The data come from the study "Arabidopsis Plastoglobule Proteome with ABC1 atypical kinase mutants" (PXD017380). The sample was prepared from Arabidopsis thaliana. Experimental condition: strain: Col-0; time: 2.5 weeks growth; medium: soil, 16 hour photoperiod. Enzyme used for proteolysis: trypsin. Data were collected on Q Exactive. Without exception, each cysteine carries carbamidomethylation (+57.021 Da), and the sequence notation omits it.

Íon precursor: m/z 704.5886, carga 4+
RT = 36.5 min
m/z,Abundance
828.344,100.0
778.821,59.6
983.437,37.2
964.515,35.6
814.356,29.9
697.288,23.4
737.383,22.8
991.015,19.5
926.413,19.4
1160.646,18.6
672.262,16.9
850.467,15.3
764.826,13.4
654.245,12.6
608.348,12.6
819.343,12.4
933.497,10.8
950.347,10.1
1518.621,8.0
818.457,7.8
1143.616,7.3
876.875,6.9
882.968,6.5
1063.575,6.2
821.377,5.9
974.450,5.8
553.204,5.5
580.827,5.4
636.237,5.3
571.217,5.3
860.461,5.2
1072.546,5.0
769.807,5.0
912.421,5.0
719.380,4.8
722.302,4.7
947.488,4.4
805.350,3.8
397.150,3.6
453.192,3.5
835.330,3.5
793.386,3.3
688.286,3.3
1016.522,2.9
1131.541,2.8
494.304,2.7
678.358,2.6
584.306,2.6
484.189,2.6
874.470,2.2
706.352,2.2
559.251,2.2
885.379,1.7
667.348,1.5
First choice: HGSDSSTYDTEGRYVPVNLENIFSK (secure, 99%)
Mods: none
Chemical formula: C122H183N33O44
Theoretical neutral mass: 2814.3097 Da
Precursor error: +5.5 ppm
Matched intensity: 83%
Backbone bonds with an ion: 17 of 24
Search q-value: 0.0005
Protein: Probable peroxygenase 3 (PXG3, O22788)
Location: 133-157
Taxon: Arabidopsis thaliana
Measured neutral mass: 2814.325 Da
Order taken from the database: H1-D4, G12-R13, I22-K25
Fragment ions: b4 = 397.150, b5 = 484.189, y4 = 494.304, b6-H2O = 553.204, b6 = 571.217, y10++ = 580.827, y5 = 608.348, b7-H2O = 654.245, internal PVNLEN = 667.348, b7 = 672.262, b13-H2O++ = 688.286, b13++ = 697.288, y6-H2O = 719.380, y6 = 737.383, b14-H2O++ = 769.807, b14++ = 778.821, y14++ = 818.457, b15-H2O++ = 819.343, b15++ = 828.344, b8 = 835.330, y7 = 850.467, y15-NH3++ = 874.470, b16++ = 876.875, y15++ = 882.968, b17++ = 926.413, y16++ = 933.497, y8-NH3 = 947.488, b9 = 950.347, y8 = 964.515, b18-H2O++ = 974.450, b18++ = 983.437, y17++ = 991.015, y9 = 1063.575, y18++ = 1072.546, y10-NH3 = 1143.616, y10 = 1160.646